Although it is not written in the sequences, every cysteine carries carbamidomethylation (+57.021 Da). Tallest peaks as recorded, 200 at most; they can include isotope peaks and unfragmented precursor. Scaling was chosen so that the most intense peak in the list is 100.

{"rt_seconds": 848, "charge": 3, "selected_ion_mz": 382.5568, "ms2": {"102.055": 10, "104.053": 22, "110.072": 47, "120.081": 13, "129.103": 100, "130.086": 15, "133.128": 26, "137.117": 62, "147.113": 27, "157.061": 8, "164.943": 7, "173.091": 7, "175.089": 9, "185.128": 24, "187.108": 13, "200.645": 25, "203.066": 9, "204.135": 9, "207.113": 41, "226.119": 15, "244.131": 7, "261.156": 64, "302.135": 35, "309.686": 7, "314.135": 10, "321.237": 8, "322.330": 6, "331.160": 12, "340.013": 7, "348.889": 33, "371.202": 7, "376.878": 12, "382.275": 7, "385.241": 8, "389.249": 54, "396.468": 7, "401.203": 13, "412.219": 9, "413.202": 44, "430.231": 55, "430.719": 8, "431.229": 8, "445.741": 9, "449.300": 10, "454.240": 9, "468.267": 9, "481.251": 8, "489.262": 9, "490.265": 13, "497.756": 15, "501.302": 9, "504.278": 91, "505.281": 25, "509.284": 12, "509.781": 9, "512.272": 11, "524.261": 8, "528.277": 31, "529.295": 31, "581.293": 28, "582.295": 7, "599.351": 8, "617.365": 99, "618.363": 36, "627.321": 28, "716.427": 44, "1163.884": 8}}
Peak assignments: 147.113 y1 +K; 204.135 y2 +G; 261.156 y3 +G; 389.249 y4 +K; 504.278 y5 +D; 617.365 y6 +L; 716.427 y7 +V; 509.284 y10^2 +SDV; 331.160 b3 +KSD; 430.231 b4 +V; 529.295 b5 +V; 129.103 y1-18; 130.086 y1-17; 187.108 y2-17; 244.131 y3-17; 599.351 y6-18; 314.135 b3-17; 412.219 b4-18; 413.202 b4-17; 512.272 b5-17; 501.302 a5; 376.878 p-17^3; 203.066 internal SD; 302.135 internal SDV; 401.203 internal SDVV; 505.281 y5 iso1; 509.781 y10^2 iso1; 618.363 y6 iso1
Best candidate: KSDVVLDKGGK
Estimated confidence: firm, 99%
Lower-ranked matches: none close
Modified residues: none | Calculated mass: 1144.6452 Da | Bond coverage: 9 of 10 | Taxon: Homo sapiens | Neutral mass: 1144.649 Da

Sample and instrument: The specimen is from Homo sapiens. Experimental condition: extract: whole proteome; method: triplex SILAC (light/medium/heavy), basic reversed-phase fractionation, Q Exactive; silac mix: light DMSO, medium lenalidomide 1 uM, heavy lenalidomide 10 uM; fraction: 09. Digestion of the proteins employed trypsin. Fragmentation mode: HCD.